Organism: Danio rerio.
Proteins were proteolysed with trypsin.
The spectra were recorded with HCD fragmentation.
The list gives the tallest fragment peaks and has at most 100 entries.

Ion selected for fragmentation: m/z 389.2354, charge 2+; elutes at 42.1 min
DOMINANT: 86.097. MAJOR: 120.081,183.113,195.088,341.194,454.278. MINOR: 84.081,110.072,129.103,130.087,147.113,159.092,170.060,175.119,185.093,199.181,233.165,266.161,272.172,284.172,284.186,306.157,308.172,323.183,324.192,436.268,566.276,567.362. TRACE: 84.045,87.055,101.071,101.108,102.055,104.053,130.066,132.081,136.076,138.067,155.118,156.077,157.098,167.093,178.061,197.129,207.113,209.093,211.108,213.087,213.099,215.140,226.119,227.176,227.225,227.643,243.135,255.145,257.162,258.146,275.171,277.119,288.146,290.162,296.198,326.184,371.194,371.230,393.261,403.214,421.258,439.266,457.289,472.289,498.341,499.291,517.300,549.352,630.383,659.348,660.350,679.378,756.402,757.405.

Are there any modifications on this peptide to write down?
Yes, this peptide has cyclisation to pyroglutamate on the N-terminus.

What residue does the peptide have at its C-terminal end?
K, that is, lysine.

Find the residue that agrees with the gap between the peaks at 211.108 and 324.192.
Here the gap is 113.084, a match for leucine or isoleucine (L/I) with its residue mass of 113.084.

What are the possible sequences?
(-17.03)-QVLLGHK
Match confidence: 95%
Lower-ranked matches: n/a

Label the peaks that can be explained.
- 147.11: y1
- 284.17: y2
- 341.19: y3
- 454.28: y4
- 227.64: y4^2
- 567.36: y5
- 284.19: y5^2
- 211.11: b2
- 324.19: b3
- 129.10: y1-18
- 130.09: y1-17
- 266.16: y2-18
- 323.18: y3-18
- 436.27: y4-18
- 84.05: a1
- 183.11: a2
- 296.20: a3
- 167.09: internal-GH-28
- 195.09: internal-GH
- 199.18: internal-LL-28
- 227.18: internal-LL
- 308.17: internal-LGH
- 421.26: internal-LLGH
- 84.08: imm K-17
- 86.10: imm L/I
- 101.07: imm Q
- 101.11: imm K
- 110.07: imm H

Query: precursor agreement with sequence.
The calculated value is m/z 389.2345, and the resulting error is +2.3 ppm.

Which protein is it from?
Large ribosomal subunit protein uL13 (rpl13a, Q1LYB7), residues 28 to 34.

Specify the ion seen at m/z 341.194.
m/z 341.194 corresponds to y3, i.e. the last 3 residues (GHK), charge 1+.

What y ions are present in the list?
y1, y2, y3, y4 and y5.